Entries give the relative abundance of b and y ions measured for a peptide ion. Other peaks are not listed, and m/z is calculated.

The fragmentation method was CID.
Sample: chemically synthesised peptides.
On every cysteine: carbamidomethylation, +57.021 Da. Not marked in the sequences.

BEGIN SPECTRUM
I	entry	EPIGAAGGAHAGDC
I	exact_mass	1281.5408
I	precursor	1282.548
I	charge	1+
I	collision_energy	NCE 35
          m/z    norm. int.           ion
=========================================
     1153.505            72          y13+
     1104.507            86          b13+
     1056.453            49          y12+
      989.480            17          b12+
      943.369           100          y11+
      932.458            51          b11+
      886.347            18          y10+
      861.421            27          b10+
      815.310            44           y9+
      744.273            31           y8+
      724.362             6           b9+
      687.252            11           y7+
      630.230             9           y6+
      559.193            32           y5+
END SPECTRUM

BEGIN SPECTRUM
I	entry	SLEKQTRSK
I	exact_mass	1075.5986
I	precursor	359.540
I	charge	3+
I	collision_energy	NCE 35
          m/z    norm. int.           ion
=========================================
      619.352             6           y5+
      495.291            10          y8++
      491.294             4           y4+
      465.754             4          b8++
      438.749           100          y7++
      422.238             5          b7++
      390.246             1           y3+
      374.227            16          y6++
      344.187             3          b6++
      330.166            15           b3+
      310.180             3          y5++
      201.123            12           b2+
      147.113             3           y1+
END SPECTRUM

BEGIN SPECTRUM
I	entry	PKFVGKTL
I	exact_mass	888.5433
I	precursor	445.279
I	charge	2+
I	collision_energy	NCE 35
          m/z    norm. int.           ion
=========================================
      792.498             5           y7+
      758.456             3           b7+
      664.403           100           y6+
      657.408            42           b6+
      529.313             4           b5+
      517.334            22           y5+
      472.292            15           b4+
      418.266            24           y4+
      396.753            19          y7++
      379.732            43          b7++
      373.223            21           b3+
      361.245             8           y3+
      329.208             8          b6++
      233.150            17           y2+
      226.155            52           b2+
      209.637             1          y4++
      132.102             1           y1+
END SPECTRUM

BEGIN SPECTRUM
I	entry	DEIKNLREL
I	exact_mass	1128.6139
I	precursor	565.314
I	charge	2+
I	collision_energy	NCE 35
          m/z    norm. int.           ion
=========================================
      885.552            10           y7+
      869.484             3           b7+
      772.468            52           y6+
      713.383             3           b6+
      644.373           100           y5+
      600.299             4           b5+
      530.330            21           y4+
      507.801            28          y8++
      499.767            18          b8++
      486.256             6           b4+
      443.279            83          y7++
      435.246            12          b7++
      417.246            12           y3+
      386.737            28          y6++
      358.161             8           b3+
      245.077            30           b2+
END SPECTRUM

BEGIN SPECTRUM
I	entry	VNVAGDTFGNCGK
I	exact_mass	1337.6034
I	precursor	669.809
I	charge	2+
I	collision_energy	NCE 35
          m/z    norm. int.           ion
=========================================
     1192.505             4          b12+
     1135.484             3          b11+
     1125.499            26          y11+
     1026.431            90          y10+
      975.453             6          b10+
      955.394           100           y9+
      898.372            23           y8+
      861.410             4           b9+
      804.389            12           b8+
      783.345            29           y7+
      682.298            27           y6+
      657.320            14           b7+
      620.275            11         y12++
      563.253            28         y11++
      556.273            17           b6+
      535.229            34           y5+
      513.719            10         y10++
      478.208            10           y4+
      441.246             5           b5+
      384.224            18           b4+
      364.165             9           y3+
      341.652             1          y6++
      313.187            31           b3+
      214.119            28           b2+
      204.134             1           y2+
END SPECTRUM

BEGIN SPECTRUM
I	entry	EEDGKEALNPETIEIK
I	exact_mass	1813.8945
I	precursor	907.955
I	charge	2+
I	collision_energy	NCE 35
          m/z    norm. int.           ion
=========================================
     1668.796             6          b15+
     1556.817             8          y14+
     1555.712            13          b14+
     1426.670             8          b13+
     1313.586             4          b12+
     1256.673            49          y11+
     1212.538             6          b11+
     1127.631            45          y10+
     1056.594            34           y9+
      986.443            30           b9+
      943.509            66           y8+
      872.400            23           b8+
      843.433            15         y15++
      834.902             6         b15++
      829.467           100           y7+
      778.360            28         b14++
      759.316             9           b7+
      732.414             4           y6+
      721.398            47         y13++
      713.838             4         b13++
      692.888             6         y12++
      688.278             9           b6+
      603.371             9           y5+
      559.236             4           b5+
      542.251             2         b10++
      502.324             6           y4+
      389.239             8           y3+
      260.197             4           y2+
END SPECTRUM

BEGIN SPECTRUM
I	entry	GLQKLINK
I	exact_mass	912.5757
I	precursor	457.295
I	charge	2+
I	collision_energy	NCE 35
          m/z    norm. int.           ion
=========================================
      767.477            36           b7+
      743.477            71           y6+
      653.434            63           b6+
      615.419           100           y5+
      540.350            36           b5+
      487.324            74           y4+
      428.784            20          y7++
      427.266             9           b4+
      374.240            39           y3+
      372.242            46          y6++
      299.171            20           b3+
      261.156            54           y2+
      244.166            16          y4++
      171.113            29           b2+
      147.113            14           y1+
END SPECTRUM

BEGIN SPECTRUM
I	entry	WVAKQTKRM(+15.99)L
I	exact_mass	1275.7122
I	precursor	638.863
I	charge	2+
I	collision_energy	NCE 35
          m/z    norm. int.           ion
=========================================
     1090.640             1           y9+
      998.589             7           b8+
      991.572            46           y8+
      920.535            19           y7+
      842.488            12           b7+
      792.440            58           y6+
      714.393             6           b6+
      664.381            28           y5+
      613.346            17           b5+
      573.316            30          b9++
      563.333            10           y4+
      545.824            20          y9++
      499.798            15          b8++
      496.289           100          y8++
      485.287             9           b4+
      460.771            14          y7++
      435.238            16           y3+
      396.723             2          y6++
      357.700             3          b6++
      357.192            14           b3+
      286.155            19           b2+
      279.137             2           y2+
END SPECTRUM

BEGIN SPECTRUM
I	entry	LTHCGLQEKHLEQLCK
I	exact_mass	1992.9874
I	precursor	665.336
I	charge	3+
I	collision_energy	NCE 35
          m/z    norm. int.           ion
=========================================
     1067.530            10           b9+
      940.959             8         y15++
      939.435            15           b8+
      927.472            23           y7+
      924.448            20         b15++
      890.435            63         y14++
      844.433            18         b14++
      821.906           100         y13++
      810.393             8           b7+
      790.413            23           y6+
      787.891             5         b13++
      741.890            50         y12++
      723.862            12         b12++
      713.380             5         y11++
      682.334             5           b6+
      677.329            12           y5+
      659.340             5         b11++
      656.838            25         y10++
      602.798             8         b10++
      592.808             8          y9++
      569.250             3           b5+
      548.286            12           y4+
      534.269             5          b9++
      528.287            15          y8++
      512.229             8           b4+
      464.239            45          y7++
      420.228             5           y3+
      352.198             8           b3+
      307.143             5           y2+
END SPECTRUM